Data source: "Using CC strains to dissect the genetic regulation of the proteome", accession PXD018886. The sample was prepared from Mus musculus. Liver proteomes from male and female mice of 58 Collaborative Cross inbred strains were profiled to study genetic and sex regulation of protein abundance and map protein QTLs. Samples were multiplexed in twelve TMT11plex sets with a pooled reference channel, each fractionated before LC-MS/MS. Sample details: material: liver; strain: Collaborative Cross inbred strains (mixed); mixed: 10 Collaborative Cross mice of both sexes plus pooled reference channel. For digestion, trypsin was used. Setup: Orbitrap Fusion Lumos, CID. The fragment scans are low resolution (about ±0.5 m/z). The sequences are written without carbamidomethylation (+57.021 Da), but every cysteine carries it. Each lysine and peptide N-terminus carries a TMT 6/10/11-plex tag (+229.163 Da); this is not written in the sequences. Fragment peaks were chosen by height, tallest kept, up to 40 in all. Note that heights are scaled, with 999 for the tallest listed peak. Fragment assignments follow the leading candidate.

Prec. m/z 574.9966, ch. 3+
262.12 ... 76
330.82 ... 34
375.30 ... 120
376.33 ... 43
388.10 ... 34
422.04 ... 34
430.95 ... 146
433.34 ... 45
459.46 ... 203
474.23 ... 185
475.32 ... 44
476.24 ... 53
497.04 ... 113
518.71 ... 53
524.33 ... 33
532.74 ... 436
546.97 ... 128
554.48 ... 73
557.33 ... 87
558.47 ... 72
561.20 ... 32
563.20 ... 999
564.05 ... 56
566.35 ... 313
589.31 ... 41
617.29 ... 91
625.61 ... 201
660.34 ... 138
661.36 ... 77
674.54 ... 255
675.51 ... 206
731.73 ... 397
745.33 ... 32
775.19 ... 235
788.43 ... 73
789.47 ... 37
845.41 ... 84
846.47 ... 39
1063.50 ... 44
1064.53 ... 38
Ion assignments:
b9(2+): 532.74
b12(2+): 731.73
b13(2+): 775.19
b7-18(2+): 459.46
b10(2+): 625.61
y4: 474.23
y5: 660.34
y3: 375.30
b8(2+): 497.04
y8: 845.41
y5 isotope: 661.36
y2: 262.12
y7: 788.43
b2: 476.24
y4 isotope: 475.32
b9: 1063.50
y3 isotope: 376.33
b3: 589.31
y8 isotope: 846.47
b9 isotope: 1064.53
y7 isotope: 789.47
y5(2+): 330.82
y10(2+): 524.33
First choice: VFLSTTGGAWVISR, high
Calculated mass: 1721.9667 Da
Precursor error: +0.7 ppm
Bonds covered: 11 of 13
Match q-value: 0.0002
Protein: Flavin-containing monooxygenase 1 (Fmo1, P50285)
Taxon: Mus musculus
Order not shown by the fragments: V1-F2